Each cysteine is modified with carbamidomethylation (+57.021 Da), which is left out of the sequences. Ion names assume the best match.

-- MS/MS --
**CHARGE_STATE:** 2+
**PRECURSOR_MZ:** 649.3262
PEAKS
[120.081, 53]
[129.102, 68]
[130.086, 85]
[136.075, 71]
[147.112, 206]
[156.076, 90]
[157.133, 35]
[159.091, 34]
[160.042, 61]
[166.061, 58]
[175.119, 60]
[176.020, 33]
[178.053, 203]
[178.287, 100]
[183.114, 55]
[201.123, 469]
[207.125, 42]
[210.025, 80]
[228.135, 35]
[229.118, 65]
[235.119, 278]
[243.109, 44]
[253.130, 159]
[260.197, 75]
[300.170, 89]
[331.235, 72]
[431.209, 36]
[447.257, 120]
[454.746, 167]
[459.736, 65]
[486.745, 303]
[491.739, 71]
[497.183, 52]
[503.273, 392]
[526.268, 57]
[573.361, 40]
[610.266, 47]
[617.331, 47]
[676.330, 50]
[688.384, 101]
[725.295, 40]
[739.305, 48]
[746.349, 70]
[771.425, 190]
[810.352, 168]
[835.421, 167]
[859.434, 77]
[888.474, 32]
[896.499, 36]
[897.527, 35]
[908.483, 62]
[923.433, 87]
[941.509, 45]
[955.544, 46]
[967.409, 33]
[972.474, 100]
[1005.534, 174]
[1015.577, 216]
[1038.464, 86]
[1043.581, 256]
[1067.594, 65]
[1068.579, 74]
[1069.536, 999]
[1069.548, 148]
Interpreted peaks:
1069.536 y(9)
201.123 a(2)
486.745 y(8)²⁺
147.112 y(1)
771.425 y(7)-CH4SO
1005.534 y(9)-CH4SO
835.421 y(7)
454.746 y(8)-CH4SO²⁺
688.384 y(6)
972.474 y(8)
1038.464 b(9)
130.086 y(1)-NH3
260.197 y(2)
331.235 y(3)
129.102 y(1)-H2O
229.118 b(2)
908.483 y(8)-CH4SO
526.268 y(9)-H2O²⁺
497.183 internal PHM[Oxidation]D
739.305 internal PHM[Oxidation]DIE
610.266 b(5)
617.331 p-CH4SO²⁺
725.295 b(6)
573.361 y(5)
967.409 b(8)
Sequences that fit:
- DIPHM[Oxidation]DIEALK: 0.99
PTMs: oxidation on M5
Molecular formula: C56H92N14O19S
Precursor error: -0.4 ppm
Share of listed intensity explained: 51%
Peptide ends: one end was not made by the enzyme

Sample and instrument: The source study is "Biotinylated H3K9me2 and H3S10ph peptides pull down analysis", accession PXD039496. The specimen is from Mus musculus. Sample details: strain: EGFP-SSC cell line; material: spermatogonial stem cell lysate; treatment: H3K9me2 peptide bait; time: 48 h differentiation co-culture; extract: biotin-streptavidin peptide pull-down, on-bead digest. Enzymatic digestion was performed using trypsin. Data acquired on Orbitrap Fusion Lumos. Peaks come from MaxQuant's processed lists, in which most multiply charged fragments are given as 1+.